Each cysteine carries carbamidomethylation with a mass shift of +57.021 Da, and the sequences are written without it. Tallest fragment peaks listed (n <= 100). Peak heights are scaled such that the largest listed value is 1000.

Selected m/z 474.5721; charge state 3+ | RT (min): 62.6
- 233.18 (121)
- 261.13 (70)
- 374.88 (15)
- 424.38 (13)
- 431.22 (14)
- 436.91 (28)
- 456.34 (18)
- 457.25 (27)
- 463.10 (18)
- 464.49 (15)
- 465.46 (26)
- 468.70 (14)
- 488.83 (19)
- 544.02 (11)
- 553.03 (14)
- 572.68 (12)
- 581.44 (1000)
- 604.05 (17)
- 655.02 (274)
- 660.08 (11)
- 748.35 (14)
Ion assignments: 581.44 y(9)^2; 655.02 y(10)^2 +F; 436.91 y(10)^3; 261.13 b(2) +LF; 233.18 a(2)
Match: LFGQEVYCHLR
How sure: very high
Mods: only the fixed ones
Intensity explained: 85%
Bond coverage: 2 of 10
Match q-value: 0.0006
Protein: Cytosolic 10-formyltetrahydrofolate dehydrogenase (ALDH1L1, O75891)
Protein's organism: Homo sapiens
Observed mass: 1420.694 Da
Termini: one end was not made by the enzyme

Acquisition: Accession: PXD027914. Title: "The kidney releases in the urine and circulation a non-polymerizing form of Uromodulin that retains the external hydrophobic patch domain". This sample is of Homo sapiens origin. Experimental condition: method: Orbitrap Fusion Lumos, trypsin digest, CID. Cleaved with trypsin. Fragmentation | CID. MS2 resolution: low (0.5 m/z tolerance).